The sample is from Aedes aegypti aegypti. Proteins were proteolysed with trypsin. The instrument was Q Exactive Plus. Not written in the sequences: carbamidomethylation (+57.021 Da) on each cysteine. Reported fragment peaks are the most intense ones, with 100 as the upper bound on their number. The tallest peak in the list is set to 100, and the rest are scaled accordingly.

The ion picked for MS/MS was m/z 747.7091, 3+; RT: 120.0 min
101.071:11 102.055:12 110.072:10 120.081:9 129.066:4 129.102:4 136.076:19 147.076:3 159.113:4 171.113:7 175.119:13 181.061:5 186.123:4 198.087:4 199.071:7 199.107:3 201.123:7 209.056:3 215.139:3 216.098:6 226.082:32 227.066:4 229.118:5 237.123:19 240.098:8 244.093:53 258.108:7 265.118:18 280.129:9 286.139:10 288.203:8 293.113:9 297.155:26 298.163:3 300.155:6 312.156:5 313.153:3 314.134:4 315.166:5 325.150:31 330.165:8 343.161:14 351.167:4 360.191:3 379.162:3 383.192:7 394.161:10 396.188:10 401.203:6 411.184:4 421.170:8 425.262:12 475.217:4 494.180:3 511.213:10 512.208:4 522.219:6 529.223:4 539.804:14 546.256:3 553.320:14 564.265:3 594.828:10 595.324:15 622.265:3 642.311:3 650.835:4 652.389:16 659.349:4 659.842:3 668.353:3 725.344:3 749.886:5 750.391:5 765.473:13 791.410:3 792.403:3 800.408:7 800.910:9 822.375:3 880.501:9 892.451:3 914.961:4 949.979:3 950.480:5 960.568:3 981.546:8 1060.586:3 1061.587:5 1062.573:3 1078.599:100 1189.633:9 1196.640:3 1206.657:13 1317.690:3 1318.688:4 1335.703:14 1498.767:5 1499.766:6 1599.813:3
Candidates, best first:
#1 ENVADITYEQPTDIVQHIR [confident]
Modified residues: none
Theoretical neutral mass: 2240.1073 Da
Precursor mass error: -0.8 ppm
Protein match: Histone acetyltransferase type B catalytic subunit (AaeL_AAEL006177, A0A1S4FCY6)
Protein positions: 258-276
Identified fragments: 101.071 immonium Q | 102.055 a1 | 110.072 immonium H | 136.076 immonium Y | 171.113 int(VA) | 175.119 y1 | 199.107 int(PT) | 201.123 int(DI-CO) | 215.139 int(IT) | 216.098 a2 | 226.082 b2-H2O | 227.066 b2-NH3 | 229.118 int(DI) | 237.123 int(TY-CO) | 240.098 int(EQ-H2O) | 244.093 b2 | 258.108 int(EQ) | 265.118 int(TY) | 286.139 int(VAD) | 288.203 y2 | 293.113 int(YE) | 300.155 int(ADI) | 312.156 int(DIT-H2O) | 314.134 int(PTD) | 315.166 a3 | 325.150 b3-H2O | 330.165 int(DIT) | 343.161 b3 | 394.161 int(TYE) | 396.188 b4-H2O | 401.203 int(ADIT) | 421.170 int(YEQ) | 425.262 y3 | 511.213 b5-H2O | 522.219 int(TYEQ) | 529.223 b5 | 539.804 y9^2 | 553.320 y4 | 594.828 y10-H2O^2 | 595.324 y10-NH3^2 | 642.311 b6 | 652.389 y5 | 659.349 y11-H2O^2 | 659.842 y11-NH3^2 | 668.353 y11^2 | 725.344 b7-H2O | 749.886 y12^2 | 750.391 y12^2 M+1 | 765.473 y6 | 791.410 y13-H2O^2 | 800.408 y13^2 | 800.910 y13^2 M+1 | 880.501 y7 | 949.979 y16^2 | 950.480 y16^2 M+1 | 981.546 y8 | 1060.586 y9-H2O | 1078.599 y9 | 1189.633 y10-NH3 | 1206.657 y10 | 1317.690 y11-H2O | 1318.688 y11-H2O M+1 | 1335.703 y11 | 1498.767 y12 | 1499.766 y12 M+1 | 1599.813 y13